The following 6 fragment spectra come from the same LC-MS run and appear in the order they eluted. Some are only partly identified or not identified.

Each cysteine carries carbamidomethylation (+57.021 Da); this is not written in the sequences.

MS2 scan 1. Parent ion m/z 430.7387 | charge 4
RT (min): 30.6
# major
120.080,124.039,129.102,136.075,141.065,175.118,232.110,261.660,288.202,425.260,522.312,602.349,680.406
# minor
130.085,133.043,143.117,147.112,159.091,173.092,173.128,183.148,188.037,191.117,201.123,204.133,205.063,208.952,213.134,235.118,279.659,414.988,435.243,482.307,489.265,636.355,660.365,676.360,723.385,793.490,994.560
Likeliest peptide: GM[+15.9949]AEIRPLLSNPHIR (prob. 99%)
Interpreted peaks: 522.312 y4, 261.660 y4 2+, 141.065 b2-CH4SO, 288.202 y2, 425.260 y3, 175.118 y1, 723.385 y6, 205.063 b2, 213.134 y3 2+, 636.355 y5

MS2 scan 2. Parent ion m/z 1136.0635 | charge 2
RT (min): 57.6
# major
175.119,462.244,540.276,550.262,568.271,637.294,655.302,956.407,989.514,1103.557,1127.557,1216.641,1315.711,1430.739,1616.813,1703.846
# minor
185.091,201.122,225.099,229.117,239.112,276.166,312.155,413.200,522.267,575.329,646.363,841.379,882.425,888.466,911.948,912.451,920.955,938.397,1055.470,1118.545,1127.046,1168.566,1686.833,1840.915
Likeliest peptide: EVTTHSWDVLNTNQAIWTR (prob. 99%)
Interpreted peaks: 1703.846 y14, 1216.641 y10, 1616.813 y13, 1103.557 y9, 462.244 y3, 1430.739 y12, 1315.711 y11, 655.302 b6, 956.407 b8, 540.276 a5, 550.262 b5-H2O, 175.119 y1, 989.514 y8, 568.271 b5, 637.294 b6-H2O, 1055.470 b9, 888.466 y7, 1127.046 precursor-H2O 2+, 920.955 y15 2+, 276.166 y2, 225.099 int HS, 575.329 y4, 912.451 y15-NH3 2+, 1840.915 y15, 239.112 int TH, 646.363 y5, 312.155 b3-H2O, 938.397 b8-H2O, 1686.833 y14-NH3, 911.948 y15-H2O 2+, 229.117 b2, 1168.566 b10, 413.200 b4-H2O, 201.122 a2, 841.379 b7

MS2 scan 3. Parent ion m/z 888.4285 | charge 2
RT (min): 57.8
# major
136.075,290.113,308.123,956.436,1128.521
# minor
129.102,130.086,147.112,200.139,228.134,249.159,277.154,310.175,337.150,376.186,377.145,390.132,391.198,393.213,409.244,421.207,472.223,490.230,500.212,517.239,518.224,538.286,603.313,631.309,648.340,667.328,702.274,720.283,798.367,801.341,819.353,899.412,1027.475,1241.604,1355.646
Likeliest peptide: GSYLNITAGTMEEVYK (prob. 99%)
Interpreted peaks: 136.075 imm Y, 290.113 b3-H2O, 1128.521 y10, 308.123 b3, 956.436 y8, 1027.475 y9, 310.175 y2, 228.134 int LN, 1355.646 y12, 538.286 y4, 518.224 b5-NH3, 1241.604 y11, 409.244 y3, 147.112 y1, 200.139 int LN-CO, 667.328 y5, 798.367 y6, 391.198 int YLN, 249.159 int YL-CO, 631.309 b6-NH3, 390.132 int MEE, 129.102 y1-H2O, 393.213 a4, 277.154 int YL, 421.207 b4, 517.239 b5-H2O, 648.340 b6, 899.412 y7, 130.086 y1-NH3

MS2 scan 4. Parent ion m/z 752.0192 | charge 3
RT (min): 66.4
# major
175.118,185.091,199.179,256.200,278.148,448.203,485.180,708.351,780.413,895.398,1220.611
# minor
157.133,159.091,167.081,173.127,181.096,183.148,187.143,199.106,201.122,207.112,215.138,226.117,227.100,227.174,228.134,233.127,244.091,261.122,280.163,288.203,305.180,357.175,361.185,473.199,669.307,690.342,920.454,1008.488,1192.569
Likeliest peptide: GDFDSANELLPSIPEEEYTK (prob. 60%)
Interpreted peaks: 895.398 y7, 448.203 y7 2+, 1192.569 y10, 669.307 y5, 1008.488 y8

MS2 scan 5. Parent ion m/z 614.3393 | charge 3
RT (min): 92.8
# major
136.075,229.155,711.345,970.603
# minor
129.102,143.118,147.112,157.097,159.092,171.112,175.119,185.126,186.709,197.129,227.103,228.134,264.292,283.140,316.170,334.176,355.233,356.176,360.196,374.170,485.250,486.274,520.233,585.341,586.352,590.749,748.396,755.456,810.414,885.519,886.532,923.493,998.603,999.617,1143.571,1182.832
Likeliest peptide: VAMLAVIGYIVPEFYR (prob. 99%)
Interpreted peaks: 711.345 y5, 136.075 imm Y, 356.176 y5 2+, 810.414 y6, 485.250 y3, 175.119 y1, 227.103 int PE, 585.341 b6, 143.118 a2, 171.112 b2, 923.493 y7, 334.176 int IGY, 486.274 b5, 1143.571 y9, 316.170 int AML, 374.170 int PEF, 197.129 int VP

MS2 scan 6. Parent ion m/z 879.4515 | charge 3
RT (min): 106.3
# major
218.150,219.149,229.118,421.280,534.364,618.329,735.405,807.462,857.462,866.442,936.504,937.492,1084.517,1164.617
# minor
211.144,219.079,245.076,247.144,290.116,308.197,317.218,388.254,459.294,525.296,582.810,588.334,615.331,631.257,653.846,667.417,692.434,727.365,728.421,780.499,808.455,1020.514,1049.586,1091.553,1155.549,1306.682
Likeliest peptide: FVPPLIISADEIDAAM[+15.9949]AMFEAAVAK (prob. 99%)
Interpreted peaks: 735.405 y7, 219.149 a2, 534.364 int PPLII, 866.442 y8, 1164.617 b11-H2O, 421.280 int PPLI, 218.150 y2, 229.118 int ID, 1084.517 y10, 317.218 y3, 1020.514 y10-CH4SO, 588.334 y6, 1155.549 y11, 388.254 y4, 308.197 int PPL, 247.144 b2, 459.294 y5, 219.079 int AM[+15.9949], 245.076 int DE, 290.116 int AAM[+15.9949], 1091.553 y11-CH4SO, 780.499 b7, 211.144 int PL, 667.417 b6

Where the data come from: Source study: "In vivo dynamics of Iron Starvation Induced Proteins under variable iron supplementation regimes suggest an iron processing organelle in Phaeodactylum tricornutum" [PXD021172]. The biological source of the sample is Phaeodactylum tricornutum. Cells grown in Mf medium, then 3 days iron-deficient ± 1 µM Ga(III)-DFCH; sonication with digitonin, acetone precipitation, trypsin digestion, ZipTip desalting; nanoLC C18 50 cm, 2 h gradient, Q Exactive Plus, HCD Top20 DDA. Proteolysis was carried out with trypsin. Which instrument? Q Exactive Plus.